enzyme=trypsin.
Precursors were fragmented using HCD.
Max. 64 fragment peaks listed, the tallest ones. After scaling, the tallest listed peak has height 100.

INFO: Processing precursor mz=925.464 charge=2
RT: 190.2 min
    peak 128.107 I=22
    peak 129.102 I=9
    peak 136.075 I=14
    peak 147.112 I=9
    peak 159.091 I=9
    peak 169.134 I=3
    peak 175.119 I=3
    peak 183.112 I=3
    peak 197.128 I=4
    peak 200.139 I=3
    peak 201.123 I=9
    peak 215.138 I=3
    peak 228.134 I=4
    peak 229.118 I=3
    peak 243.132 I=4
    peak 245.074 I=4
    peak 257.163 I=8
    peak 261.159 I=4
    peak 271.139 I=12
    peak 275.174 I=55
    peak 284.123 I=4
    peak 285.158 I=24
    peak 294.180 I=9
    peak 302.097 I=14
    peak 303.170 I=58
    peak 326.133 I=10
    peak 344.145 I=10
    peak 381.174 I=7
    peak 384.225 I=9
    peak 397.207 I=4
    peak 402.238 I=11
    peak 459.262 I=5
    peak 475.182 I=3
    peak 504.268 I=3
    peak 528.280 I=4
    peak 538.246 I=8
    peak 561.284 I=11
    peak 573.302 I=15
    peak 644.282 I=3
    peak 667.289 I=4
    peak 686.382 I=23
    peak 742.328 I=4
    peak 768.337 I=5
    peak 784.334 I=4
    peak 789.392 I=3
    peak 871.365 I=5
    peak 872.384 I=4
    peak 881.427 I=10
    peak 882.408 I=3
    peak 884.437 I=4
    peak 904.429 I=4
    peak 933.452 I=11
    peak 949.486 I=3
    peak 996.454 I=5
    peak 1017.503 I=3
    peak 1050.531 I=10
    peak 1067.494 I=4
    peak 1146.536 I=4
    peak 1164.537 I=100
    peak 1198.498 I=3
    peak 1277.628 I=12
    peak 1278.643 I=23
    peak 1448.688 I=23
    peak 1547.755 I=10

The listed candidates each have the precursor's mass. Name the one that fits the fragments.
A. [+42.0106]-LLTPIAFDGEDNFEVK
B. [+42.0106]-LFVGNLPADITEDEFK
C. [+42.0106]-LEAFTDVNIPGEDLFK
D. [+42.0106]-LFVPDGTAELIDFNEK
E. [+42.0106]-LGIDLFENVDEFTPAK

Answer: B, [+42.0106]-LFVGNLPADITEDEFK.

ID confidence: 99%
Explained peaks:
y10 1164.537
b2 303.170
a2 275.174
b2-H2O 285.158
y13 1448.688
b6 686.382
a1 128.107
b5 573.302
y11 1277.628
internal VGN 271.139
b3 402.238
y7 881.427
y14 1547.755
y1-H2O 129.102
y1 147.112
internal DI-CO 201.123
b3-H2O 384.225
y2 294.180
y4 538.246
y6 768.337
y8 996.454
b4 459.262
y9 1067.494
internal ED 245.074
internal IT-H2O 197.128
internal PAD 284.123
y10-H2O 1146.536
internal LPAD 397.207
internal NL 228.134
y5 667.289
internal IT 215.138
internal DI 229.118
internal NL-CO 200.139